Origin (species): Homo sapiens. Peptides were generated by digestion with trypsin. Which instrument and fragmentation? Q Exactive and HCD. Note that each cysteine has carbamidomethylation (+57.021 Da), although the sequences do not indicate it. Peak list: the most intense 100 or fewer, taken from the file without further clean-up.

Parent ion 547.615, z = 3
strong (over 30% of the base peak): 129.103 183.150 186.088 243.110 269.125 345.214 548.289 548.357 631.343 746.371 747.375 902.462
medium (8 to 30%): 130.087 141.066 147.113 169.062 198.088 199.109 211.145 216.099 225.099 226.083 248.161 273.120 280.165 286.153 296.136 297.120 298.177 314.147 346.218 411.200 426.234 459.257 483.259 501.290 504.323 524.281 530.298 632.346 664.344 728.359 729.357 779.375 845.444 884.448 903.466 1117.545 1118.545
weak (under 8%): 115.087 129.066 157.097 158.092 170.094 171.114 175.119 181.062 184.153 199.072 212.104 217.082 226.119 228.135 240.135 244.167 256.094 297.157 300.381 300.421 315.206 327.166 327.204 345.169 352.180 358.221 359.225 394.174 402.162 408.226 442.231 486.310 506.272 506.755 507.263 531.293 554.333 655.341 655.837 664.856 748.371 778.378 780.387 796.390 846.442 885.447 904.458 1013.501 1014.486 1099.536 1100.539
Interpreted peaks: 147.113 y1+, 248.161 y2+, 345.214 y3+, 459.257 y4+, 530.298 y5+, 631.343 y6+, 746.371 y7+, 845.444 y8+, 902.462 y9+, 1117.545 y11+, 664.344 y13++, 186.088 b2+, 243.110 b3+, 314.147 b4+, 411.200 b5+, 524.281 b6+, 796.390 b9+, 129.103 y1-H2O+, 130.087 y1-NH3+, 327.204 y3-H2O+, 442.231 y4-NH3+, 728.359 y7-H2O+, 884.448 y9-H2O+, 1013.501 y10-NH3+, 506.755 y10-H2O++, 1099.536 y11-H2O+, 655.341 y13-H2O++, 169.062 b2-NH3+, 225.099 b3-H2O+, 226.083 b3-NH3+, 296.136 b4-H2O+, 297.120 b4-NH3+, 394.174 b5-NH3+, 506.272 b6-H2O+, 507.263 b6-NH3+, 778.378 b9-H2O+, 779.375 b9-NH3+, 158.092 a2+, 286.153 a4+, 129.066 int GA, 157.097 int GV, 171.114 int PT-CO, 183.150 int PI-CO, 198.088 int SQ-H2O, 199.072 int DT-H2O, 199.109 int PT, 211.145 int PI, 212.104 int NP, 216.099 int SQ, 217.082 int DT, 226.119 int GAP, 273.120 int SQG, 280.165 int PIS-H2O, 298.177 int PIS, 402.162 int DTAN, 426.234 int PISQ, 483.259 int PISQG, 184.153 int PI-CO isotope, 346.218 y3+ isotope, 632.346 y6+ isotope, 655.837 y13-H2O++ isotope, 729.357 y7-H2O+ isotope, 747.375 y7+ isotope, 846.442 y8+ isotope, 885.447 y9-H2O+ isotope, 903.466 y9+ isotope, 1100.539 y11-H2O+ isotope, 1118.545 y11+ isotope
Peptide call: ANGAPISQGVDTANPTK
How sure: firm
Formula: C68H113N21O26
Theoretical neutral mass: 1639.8166 Da
Intensity explained: 77%
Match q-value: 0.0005
Observed mass: 1639.823 Da
Order not shown by the fragments: A1-N2, S7-Q8